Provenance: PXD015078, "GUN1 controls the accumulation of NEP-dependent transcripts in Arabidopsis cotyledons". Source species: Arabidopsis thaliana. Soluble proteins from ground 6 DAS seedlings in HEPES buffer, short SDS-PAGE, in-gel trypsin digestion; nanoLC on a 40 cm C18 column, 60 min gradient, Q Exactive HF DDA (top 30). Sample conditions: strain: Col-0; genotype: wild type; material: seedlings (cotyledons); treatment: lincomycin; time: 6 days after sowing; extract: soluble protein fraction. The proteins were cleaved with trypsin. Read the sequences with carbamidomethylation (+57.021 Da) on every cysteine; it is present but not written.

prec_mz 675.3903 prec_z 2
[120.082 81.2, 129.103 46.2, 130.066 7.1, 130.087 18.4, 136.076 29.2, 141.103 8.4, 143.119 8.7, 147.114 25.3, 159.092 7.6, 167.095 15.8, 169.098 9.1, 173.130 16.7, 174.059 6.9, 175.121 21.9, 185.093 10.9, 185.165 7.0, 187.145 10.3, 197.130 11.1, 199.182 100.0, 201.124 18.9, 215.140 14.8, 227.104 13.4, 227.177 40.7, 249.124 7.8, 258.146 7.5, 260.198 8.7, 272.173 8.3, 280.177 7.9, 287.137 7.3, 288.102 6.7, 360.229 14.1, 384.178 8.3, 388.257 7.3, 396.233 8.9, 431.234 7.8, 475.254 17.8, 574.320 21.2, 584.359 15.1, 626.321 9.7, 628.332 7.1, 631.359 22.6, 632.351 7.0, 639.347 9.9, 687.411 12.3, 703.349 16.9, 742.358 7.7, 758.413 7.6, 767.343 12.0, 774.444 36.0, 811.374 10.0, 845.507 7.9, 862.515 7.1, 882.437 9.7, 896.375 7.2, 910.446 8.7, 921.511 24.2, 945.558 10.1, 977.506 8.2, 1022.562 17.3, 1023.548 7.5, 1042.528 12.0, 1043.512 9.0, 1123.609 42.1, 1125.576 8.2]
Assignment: IITTFSIVDNVK
Confidence in the match: 99%
Other possibilities: nothing close
Modifications: none
Elemental formula: C62H104N14O19
Precursor error: +4.3 ppm
Share of listed intensity explained: 56%
Cleavages seen: 9 of 11
Measured neutral mass: 1348.766 Da
Residues whose order the peaks leave open: N10-V11
Fragment ions: 120.082 [imm F] | 129.103 [y1-H2O] | 130.087 [y1-NH3] | 147.114 [y1] | 173.130 [int SI-CO] | 187.145 [int IT-CO] | 197.130 [int IT-H2O] | 199.182 [a2] | 201.124 [int SI] | 215.140 [int IT] | 227.177 [b2] | 249.124 [int TF] | 360.229 [y3] | 475.254 [y4] | 574.320 [y5] | 687.411 [y6] | 774.444 [y7] | 921.511 [y8] | 1022.562 [y9] | 1123.609 [y10]